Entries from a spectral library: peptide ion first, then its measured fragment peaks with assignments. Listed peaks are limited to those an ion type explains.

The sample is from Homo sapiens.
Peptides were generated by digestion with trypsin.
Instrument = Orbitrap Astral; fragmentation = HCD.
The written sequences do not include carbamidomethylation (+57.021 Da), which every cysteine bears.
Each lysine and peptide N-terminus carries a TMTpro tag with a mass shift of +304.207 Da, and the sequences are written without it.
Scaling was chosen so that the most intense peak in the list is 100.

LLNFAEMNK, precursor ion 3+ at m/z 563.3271
Mz:120.080, h:74, ion:F immonium
Mz:219.111, h:10, ion:int. FA
Mz:228.133, h:4, ion:int. LN
Mz:274.671, h:5, ion:y2-NH3++
Mz:305.213, h:22, ion:intact tag
Mz:418.297, h:22, ion:b1
Mz:451.318, h:21, ion:y1
Mz:531.383, h:25, ion:b2
Mz:565.366, h:48, ion:y2
Mz:645.424, h:100, ion:b3
Mz:764.500, h:15, ion:a4
Mz:792.492, h:24, ion:b4
Mz:825.447, h:15, ion:y4
Mz:846.511, h:7, ion:b5-NH3
Mz:992.576, h:24, ion:b6
Estimated probability: 99%

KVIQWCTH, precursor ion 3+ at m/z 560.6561
Mz:110.071, h:53, ion:H immonium
Mz:156.077, h:100, ion:y1
Mz:159.091, h:21, ion:W immonium
Mz:239.113, h:14, ion:y2-H2O
Mz:242.150, h:3, ion:int. IQ
Mz:257.124, h:27, ion:y2
Mz:305.214, h:6, ion:intact tag
Mz:369.261, h:12, ion:b1++
Mz:417.155, h:10, ion:y3
Mz:418.793, h:25, ion:b2++
Mz:475.337, h:31, ion:b3++
Mz:539.367, h:55, ion:b4++
Mz:603.235, h:6, ion:y4
Mz:632.405, h:14, ion:b5++
Mz:712.419, h:8, ion:b6++
Mz:731.295, h:3, ion:y5
Mz:737.519, h:3, ion:b1
Mz:844.375, h:3, ion:y6
Mz:943.445, h:3, ion:y7
Mz:949.666, h:3, ion:b3
Estimated probability: 99%

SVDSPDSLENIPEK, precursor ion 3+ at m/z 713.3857
Mz:173.128, h:2, ion:int. SL-CO
Mz:183.113, h:2, ion:int. SL-H2O
Mz:185.091, h:2, ion:int. SP
Mz:199.108, h:3, ion:int. PE-CO
Mz:201.123, h:2, ion:int. SL
Mz:213.087, h:12, ion:int. PD
Mz:215.138, h:2, ion:int. LE-CO
Mz:226.083, h:4, ion:int. EN-H2O
Mz:227.101, h:3, ion:int. PE
Mz:243.134, h:3, ion:int. LE
Mz:244.092, h:4, ion:int. EN
Mz:282.108, h:21, ion:int. DSP-H2O
Mz:300.117, h:9, ion:int. DSP
Mz:305.212, h:4, ion:intact tag
Mz:339.211, h:20, ion:y3++
Mz:357.177, h:5, ion:int. LEN
Mz:392.246, h:6, ion:b1
Mz:451.320, h:29, ion:y1
Mz:491.315, h:10, ion:b2
Mz:562.348, h:2, ion:y2-H2O
Mz:580.361, h:20, ion:y2
Mz:606.341, h:27, ion:b3
Mz:665.381, h:3, ion:a4
Mz:675.361, h:3, ion:b4-H2O
Mz:677.415, h:100, ion:y3
Mz:693.373, h:53, ion:b4
Mz:904.543, h:2, ion:y5
Mz:905.453, h:10, ion:b6
Mz:974.471, h:22, ion:b7-H2O
Mz:992.482, h:16, ion:b7
Mz:1087.552, h:4, ion:b8-H2O
Mz:1234.605, h:3, ion:b9
Mz:1235.619, h:4, ion:b9 iso1
Mz:1348.657, h:4, ion:b10
Mz:1461.738, h:6, ion:b11
Estimated probability: 99%

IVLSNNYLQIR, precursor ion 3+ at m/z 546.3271
Mz:112.086, h:15, ion:R-NH3 immonium
Mz:305.213, h:14, ion:intact tag
Mz:418.298, h:37, ion:b1
Mz:517.365, h:100, ion:b2
Mz:529.347, h:19, ion:y4
Mz:540.655, h:19, ion:parent-NH3+++
Mz:806.464, h:25, ion:y6
Mz:813.516, h:10, ion:b5-H2O
Mz:920.495, h:20, ion:y7
Mz:945.573, h:12, ion:b6
Mz:1007.538, h:12, ion:y8
Estimated probability: 99%